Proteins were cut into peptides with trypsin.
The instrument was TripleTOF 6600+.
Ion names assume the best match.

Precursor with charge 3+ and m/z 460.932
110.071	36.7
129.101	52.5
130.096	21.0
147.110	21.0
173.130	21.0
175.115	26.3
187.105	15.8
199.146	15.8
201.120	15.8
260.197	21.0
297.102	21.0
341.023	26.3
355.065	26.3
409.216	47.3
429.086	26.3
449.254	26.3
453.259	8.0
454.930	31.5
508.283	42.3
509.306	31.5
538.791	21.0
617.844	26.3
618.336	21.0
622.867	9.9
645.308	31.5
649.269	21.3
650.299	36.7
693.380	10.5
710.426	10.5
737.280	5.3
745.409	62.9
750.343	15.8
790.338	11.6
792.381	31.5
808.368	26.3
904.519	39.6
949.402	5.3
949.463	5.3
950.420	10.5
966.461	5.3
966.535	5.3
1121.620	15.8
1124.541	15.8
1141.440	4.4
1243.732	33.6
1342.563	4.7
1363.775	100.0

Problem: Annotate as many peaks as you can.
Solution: [(147.110, "y1+ +K"), (260.197, "y2+ +L"), (745.409, "y6+"), (1243.732, "y11+"), (409.216, "b4+"), (508.283, "b5+ +V"), (617.844, "b11++"), (129.101, "y1-H2O+"), (454.930, "p-H2O+++"), (110.071, "H immonium")]

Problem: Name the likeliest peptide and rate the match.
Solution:
  HTVAVKENEILK	95%

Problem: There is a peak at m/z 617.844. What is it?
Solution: Identity of m/z 617.844: b11++ - the first 11 residues (HTVAVKENEIL), charge 2+.

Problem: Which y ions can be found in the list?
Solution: y1, y2, y6 and y11.

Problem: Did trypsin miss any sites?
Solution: Missed cleavages: 1; C-terminal to K6.